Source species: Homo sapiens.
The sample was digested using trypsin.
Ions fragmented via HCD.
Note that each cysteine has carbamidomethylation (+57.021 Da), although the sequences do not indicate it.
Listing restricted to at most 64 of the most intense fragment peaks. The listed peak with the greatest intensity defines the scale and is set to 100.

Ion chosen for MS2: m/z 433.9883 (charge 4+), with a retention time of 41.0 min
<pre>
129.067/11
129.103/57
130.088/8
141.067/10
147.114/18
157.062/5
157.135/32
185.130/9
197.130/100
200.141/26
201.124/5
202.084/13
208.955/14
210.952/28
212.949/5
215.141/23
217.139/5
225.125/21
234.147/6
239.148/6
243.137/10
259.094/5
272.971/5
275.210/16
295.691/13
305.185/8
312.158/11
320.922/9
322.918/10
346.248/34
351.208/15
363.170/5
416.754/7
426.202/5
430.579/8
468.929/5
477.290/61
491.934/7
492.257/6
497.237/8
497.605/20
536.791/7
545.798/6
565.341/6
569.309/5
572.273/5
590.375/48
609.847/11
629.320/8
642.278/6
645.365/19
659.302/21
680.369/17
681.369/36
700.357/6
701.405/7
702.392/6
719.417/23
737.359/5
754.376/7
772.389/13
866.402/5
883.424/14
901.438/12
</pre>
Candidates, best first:
1) ELSNAKEELELMAKK	0.99
Chemical formula: C74H129N19O26S
Calculated monoisotopic mass: 1731.9077 Da
Mass error: +9.5 ppm
Explained intensity: 59%
Backbone bonds with an ion: 13 of 14
Source protein: Myomegalin (PDE4DIP, Q5VU43)
Position in protein: 754-768
Measured neutral mass: 1731.924 Da
Residues the ladder does not order: E1-L2
Matched peaks:
147.114: y1
275.210: y2
346.248: y3
477.290: y4
239.148: y4^2
590.375: y5
295.691: y5^2
719.417: y6
416.754: y7^2
545.798: y9^2
609.847: y10^2
645.365: y11^2
430.579: y11^3
702.392: y12^2
497.605: y13^3
243.137: b2
772.389: b7
901.438: b8
129.103: y1-H2O
130.088: y1-NH3
701.405: y6-H2O
351.208: y6-H2O^2
536.791: y9-H2O^2
225.125: b2-H2O
312.158: b3-H2O
426.202: b4-H2O
497.237: b5-H2O
754.376: b7-H2O
883.424: b8-H2O
215.141: a2
200.141: internal AK
201.124: internal LS
202.084: internal SN
259.094: internal EE